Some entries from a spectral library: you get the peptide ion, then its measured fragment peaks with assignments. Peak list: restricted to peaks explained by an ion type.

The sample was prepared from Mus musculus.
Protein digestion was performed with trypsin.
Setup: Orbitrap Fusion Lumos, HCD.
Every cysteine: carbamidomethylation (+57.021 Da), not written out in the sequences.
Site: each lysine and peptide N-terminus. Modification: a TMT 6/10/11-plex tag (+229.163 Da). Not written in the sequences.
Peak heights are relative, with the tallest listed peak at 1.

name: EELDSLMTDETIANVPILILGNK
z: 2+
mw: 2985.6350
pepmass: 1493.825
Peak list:
183.149 <0.128> internal PI-CO
211.144 <0.125> internal PI
230.170 <0.908> whole tag
324.228 <0.234> internal PIL
359.213 <0.303> b1
376.276 <0.360> y1
437.312 <0.107> internal PILI
488.256 <0.492> b2
490.319 <0.183> y2
547.341 <0.846> y3
601.340 <0.132> b3
660.425 <0.491> y4
716.367 <1.000> b4
773.508 <0.437> y5
785.387 <0.148> b5-H2O
803.399 <0.451> b5
886.592 <0.307> y6
888.489 <0.212> a6
898.472 <0.351> b6-H2O
916.484 <0.739> b6
1047.525 <0.392> b7
1096.730 <0.810> y8
1148.574 <0.186> b8
1263.596 <0.346> b9
1392.635 <0.297> b10
1475.675 <0.234> b11-H2O
1588.757 <0.115> b12-H2O
1791.846 <0.122> b14
Confidence: near certain

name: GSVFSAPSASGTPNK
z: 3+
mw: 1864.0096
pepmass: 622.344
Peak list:
120.081 <0.076> imm. F
157.097 <0.047> internal PS-CO
159.076 <0.036> internal SA
167.082 <0.127> internal PS-H2O
185.092 <0.058> internal PS
212.103 <0.019> internal PN
230.170 <0.234> whole tag
238.119 <0.128> internal SAP-H2O
246.108 <0.025> internal SAS
256.129 <0.049> internal SAP
285.676 <0.025> y3-NH3^2
294.190 <0.177> y3^2
335.708 <0.024> y4-H2O^2
343.161 <0.034> internal SAPS
346.229 <0.019> a2
364.219 <0.053> y5-H2O^2
374.224 <0.096> b2
376.276 <0.264> y1
445.298 <0.078> a3
473.292 <0.363> b3
490.319 <0.302> y2
535.296 <0.027> y9-H2O^2
570.346 <0.020> y3-NH3
587.372 <1.000> y3
592.366 <0.064> a4
620.361 <0.339> b4
679.398 <0.114> a5
688.419 <0.068> y4
689.382 <0.381> b5-H2O
707.393 <0.725> b5
727.430 <0.096> y5-H2O
745.441 <0.125> y5
750.435 <0.260> a6
760.419 <0.199> b6-H2O
778.430 <0.862> b6
814.462 <0.089> y6-H2O
832.473 <0.139> y6
885.499 <0.043> y7-H2O
903.509 <0.038> y7
934.519 <0.030> a8
944.504 <0.044> b8-H2O
962.514 <0.085> b8
972.531 <0.063> y8-H2O
990.541 <0.036> y8
1005.555 <0.029> a9
1033.552 <0.044> b9
1069.583 <0.035> y9-H2O
1087.596 <0.027> y9
1120.582 <0.025> b10
1177.604 <0.026> b11
Confidence: near certain